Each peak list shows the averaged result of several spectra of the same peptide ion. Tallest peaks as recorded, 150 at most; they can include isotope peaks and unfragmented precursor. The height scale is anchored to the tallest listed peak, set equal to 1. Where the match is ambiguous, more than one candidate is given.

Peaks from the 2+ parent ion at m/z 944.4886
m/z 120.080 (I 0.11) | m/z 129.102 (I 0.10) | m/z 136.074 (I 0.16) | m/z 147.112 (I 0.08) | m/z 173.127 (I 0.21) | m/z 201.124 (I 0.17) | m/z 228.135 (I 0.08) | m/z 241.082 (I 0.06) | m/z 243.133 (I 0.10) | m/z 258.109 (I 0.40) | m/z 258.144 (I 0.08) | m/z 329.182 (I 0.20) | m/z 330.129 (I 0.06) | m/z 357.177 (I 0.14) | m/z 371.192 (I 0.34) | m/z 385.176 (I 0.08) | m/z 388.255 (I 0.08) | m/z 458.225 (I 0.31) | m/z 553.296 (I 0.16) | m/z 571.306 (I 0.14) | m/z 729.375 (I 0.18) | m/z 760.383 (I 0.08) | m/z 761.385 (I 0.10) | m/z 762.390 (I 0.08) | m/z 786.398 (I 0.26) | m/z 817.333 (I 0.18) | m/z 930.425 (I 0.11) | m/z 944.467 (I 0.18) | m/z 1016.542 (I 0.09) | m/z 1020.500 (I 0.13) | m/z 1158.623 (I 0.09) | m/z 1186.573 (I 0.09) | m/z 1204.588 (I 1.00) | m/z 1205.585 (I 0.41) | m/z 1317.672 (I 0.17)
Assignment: TVQELLPSSFGPEDLQK [0.99]
Chemical formula: C84H134N20O29
Calculated monoisotopic mass: 1886.9626 Da
Protein: Cytidine deaminase (CDA, P32320)
Position in protein: 128-144
Marked peaks: 120.080 = imm F, 129.102 = y1-18, 147.112 = y1, 173.127 = a2, 201.124 = b2, 228.135 = int. VQ, 243.133 = int. EL, 258.109 = int. QE, 258.144 = y2-17, 329.182 = b3, 357.177 = int. VQE, 371.192 = int. QEL, 388.255 = y3, 458.225 = b4, 553.296 = b5-18, 571.306 = b5, 729.375 = y6, 786.398 = y7, 1020.500 = y9, 1186.573 = y11-18, 1204.588 = y11, 1205.585 = y11 13C, 1317.672 = y12

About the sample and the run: Species of origin: Homo sapiens. The spectra were recorded with HCD fragmentation.